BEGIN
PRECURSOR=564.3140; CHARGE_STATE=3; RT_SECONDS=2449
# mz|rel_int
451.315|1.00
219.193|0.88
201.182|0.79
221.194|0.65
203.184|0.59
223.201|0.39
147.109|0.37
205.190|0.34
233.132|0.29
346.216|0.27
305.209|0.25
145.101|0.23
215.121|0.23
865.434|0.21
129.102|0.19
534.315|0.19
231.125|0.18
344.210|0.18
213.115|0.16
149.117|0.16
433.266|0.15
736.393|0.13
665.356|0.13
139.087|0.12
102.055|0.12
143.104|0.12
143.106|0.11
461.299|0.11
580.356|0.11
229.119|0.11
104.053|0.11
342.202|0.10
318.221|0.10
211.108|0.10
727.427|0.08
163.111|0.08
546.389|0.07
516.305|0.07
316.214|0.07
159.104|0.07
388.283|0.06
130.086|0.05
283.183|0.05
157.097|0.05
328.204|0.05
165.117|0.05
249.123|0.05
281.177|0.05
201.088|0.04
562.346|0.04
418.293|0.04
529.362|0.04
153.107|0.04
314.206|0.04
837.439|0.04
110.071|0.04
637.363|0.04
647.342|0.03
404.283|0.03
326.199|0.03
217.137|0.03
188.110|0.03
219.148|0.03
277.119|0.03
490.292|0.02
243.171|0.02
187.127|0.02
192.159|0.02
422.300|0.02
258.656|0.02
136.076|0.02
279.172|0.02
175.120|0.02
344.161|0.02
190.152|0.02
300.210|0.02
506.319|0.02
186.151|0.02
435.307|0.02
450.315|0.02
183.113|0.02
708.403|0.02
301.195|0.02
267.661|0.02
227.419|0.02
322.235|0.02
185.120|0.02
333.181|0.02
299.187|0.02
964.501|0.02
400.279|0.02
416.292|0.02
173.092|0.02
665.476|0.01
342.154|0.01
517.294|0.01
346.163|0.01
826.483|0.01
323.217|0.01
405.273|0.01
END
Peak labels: y1 +K[iTRAQ8plex] = 451.315, y2 +E = 580.356, y3 +F = 727.427, b1 +[iTRAQ8plex]-Q = 433.266, b2 +T = 534.315, b3 +M = 665.356, b4 +A = 736.393, b5 +E = 865.434, b6 +V = 964.501, y2-18 = 562.346, b2-18 = 516.305, b2-17 = 517.294, b3-18 = 647.342, a1 = 405.273, a2 = 506.319, a3 = 637.363, a5 = 837.439, Imm-E = 102.055, Imm-M = 104.053, cleaved tag = 305.209
Rank 1: [iTRAQ8plex]-QTMAEVFEK[iTRAQ8plex]
Confidence: 0.99
Chemical formula: C61[13C]14H123N17[15N]2O22S; Precursor mass error: -1.1 ppm; Intensity explained: 25%; Cleavages seen: 8 of 8; Stretches of unproven order: none

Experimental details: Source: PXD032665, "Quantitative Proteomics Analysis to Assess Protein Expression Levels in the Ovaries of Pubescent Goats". Sample organism: Capra hircus. Recorded for this sample: strain: Anhui white goat; material: ovary; itraq mix: prepubertal and pubertal ovaries. The digestion used trypsin. Analysis was carried out on Q Exactive HF.